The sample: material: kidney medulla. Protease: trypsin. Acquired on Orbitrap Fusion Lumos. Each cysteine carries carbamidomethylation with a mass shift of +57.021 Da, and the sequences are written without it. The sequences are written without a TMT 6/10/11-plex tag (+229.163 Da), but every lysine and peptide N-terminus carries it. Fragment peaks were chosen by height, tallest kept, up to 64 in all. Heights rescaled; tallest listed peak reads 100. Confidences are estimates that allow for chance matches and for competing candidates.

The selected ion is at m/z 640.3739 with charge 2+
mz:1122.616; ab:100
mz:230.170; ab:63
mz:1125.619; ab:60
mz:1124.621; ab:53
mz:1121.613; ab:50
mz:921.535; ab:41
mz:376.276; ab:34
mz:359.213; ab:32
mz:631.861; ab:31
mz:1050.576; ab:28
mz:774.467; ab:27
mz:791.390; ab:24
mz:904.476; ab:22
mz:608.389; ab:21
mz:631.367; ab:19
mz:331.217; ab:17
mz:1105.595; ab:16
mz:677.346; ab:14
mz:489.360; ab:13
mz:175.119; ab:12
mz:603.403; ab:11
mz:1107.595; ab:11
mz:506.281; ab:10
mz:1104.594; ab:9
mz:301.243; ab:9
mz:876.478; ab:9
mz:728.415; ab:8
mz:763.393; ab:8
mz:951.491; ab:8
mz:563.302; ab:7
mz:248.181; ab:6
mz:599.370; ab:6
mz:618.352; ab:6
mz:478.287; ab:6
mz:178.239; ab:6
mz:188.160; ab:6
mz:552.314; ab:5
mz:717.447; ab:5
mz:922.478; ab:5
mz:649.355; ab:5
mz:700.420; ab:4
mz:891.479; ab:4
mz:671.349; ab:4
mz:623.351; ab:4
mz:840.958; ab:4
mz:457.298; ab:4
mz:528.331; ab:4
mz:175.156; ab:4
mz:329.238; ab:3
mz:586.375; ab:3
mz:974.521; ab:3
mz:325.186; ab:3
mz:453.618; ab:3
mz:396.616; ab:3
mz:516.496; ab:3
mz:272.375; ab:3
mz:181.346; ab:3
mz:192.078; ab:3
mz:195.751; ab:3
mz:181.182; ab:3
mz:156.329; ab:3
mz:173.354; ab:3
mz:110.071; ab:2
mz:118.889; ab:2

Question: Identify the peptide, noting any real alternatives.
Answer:
#1 EFGNNLK	0.99

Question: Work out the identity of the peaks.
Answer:
230.170: tag ion
331.217: a1
359.213: b1
376.276: y1
478.287: a2
489.360: y2
506.281: b2
563.302: b3
586.375: y3-NH3
603.403: y3
631.367: p-H2O^2+
631.861: p-NH3^2+
649.355: a4
677.346: b4
700.420: y4-NH3
717.447: y4
763.393: a5
774.467: y5
791.390: b5
876.478: a6
904.476: b6
921.535: y6

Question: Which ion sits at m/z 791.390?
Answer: The signal at m/z 791.390 corresponds to b5, namely the first 5 residues (EFGNN), charge 1+.

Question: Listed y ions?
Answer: y1, y2, y3, y4, y5 and y6.

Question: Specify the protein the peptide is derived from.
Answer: Apolipoprotein C-I (APOC1, P0DM82), residues 43 to 49; the same sequence is also encoded elsewhere (other genes: 1).